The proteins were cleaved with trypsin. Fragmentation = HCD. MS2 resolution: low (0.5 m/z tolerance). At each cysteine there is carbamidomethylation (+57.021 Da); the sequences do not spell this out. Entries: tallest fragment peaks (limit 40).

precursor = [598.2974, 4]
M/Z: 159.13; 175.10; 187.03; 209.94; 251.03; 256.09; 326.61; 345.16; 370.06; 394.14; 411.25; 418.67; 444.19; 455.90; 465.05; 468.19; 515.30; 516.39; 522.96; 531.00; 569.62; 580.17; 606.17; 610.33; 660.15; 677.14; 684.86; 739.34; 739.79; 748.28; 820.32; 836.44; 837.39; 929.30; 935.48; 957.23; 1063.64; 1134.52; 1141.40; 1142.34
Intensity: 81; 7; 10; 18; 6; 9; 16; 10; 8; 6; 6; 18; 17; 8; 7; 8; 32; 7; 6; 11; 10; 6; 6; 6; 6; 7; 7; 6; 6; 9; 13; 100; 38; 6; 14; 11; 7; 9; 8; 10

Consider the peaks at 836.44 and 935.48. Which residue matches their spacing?
A residue mass of 99.07, that of valine (V), matches the observed gap of 99.04.

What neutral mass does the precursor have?
2389.160 Da. Working: subtract the proton mass 1.00728 from the m/z, then multiply by 4.

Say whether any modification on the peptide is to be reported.
The answer is no.

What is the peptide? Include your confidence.
SVDDYHECHLAKVPSHAVVAR [very high, 99%]

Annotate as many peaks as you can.
175.10 (y1) | 345.16 (y3) | 444.19 (y4) | 515.30 (y5) | 326.61 (y6^2+) | 739.34 (y7) | 836.44 (y8) | 418.67 (y8^2+) | 935.48 (y9) | 468.19 (y9^2+) | 1063.64 (y10) | 1134.52 (y11) | 187.03 (b2) | 580.17 (b5) | 929.30 (b16-H2O^2+) | 159.13 (a2) | 516.39 (y5 isotope)

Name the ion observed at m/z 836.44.
m/z 836.44 is identified as y8, representing the last 8 residues (PSHAVVAR), charge 1+.

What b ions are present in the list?
b2 and b5.

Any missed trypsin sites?
1, namely after K12.

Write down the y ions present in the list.
y1, y3, y4, y5, y6, y7, y8, y9, y10 and y11.